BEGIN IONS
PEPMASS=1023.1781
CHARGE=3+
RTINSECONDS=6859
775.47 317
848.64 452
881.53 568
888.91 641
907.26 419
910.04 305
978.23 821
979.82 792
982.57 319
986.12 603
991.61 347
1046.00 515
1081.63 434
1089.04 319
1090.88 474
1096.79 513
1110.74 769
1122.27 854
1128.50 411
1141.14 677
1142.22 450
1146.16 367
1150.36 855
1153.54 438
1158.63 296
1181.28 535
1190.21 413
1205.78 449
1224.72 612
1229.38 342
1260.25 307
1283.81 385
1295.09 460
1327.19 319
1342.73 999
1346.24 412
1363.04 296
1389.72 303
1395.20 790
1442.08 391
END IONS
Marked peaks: -
Candidate peptides: unidentified
Neutral mass: 3066.512 Da

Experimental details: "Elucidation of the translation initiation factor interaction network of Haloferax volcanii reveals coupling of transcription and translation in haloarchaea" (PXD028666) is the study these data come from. The sample was obtained from Haloferax volcanii. Sample details: material: cytoplasmic extract, nickel affinity eluate; extract: His6-tag co-affinity isolation, tryptic digest. The proteins underwent trypsin digestion. Which instrument and fragmentation? LTQ Orbitrap Velos and CID. Low-resolution MS/MS; allow 0.5 m/z on fragment masses.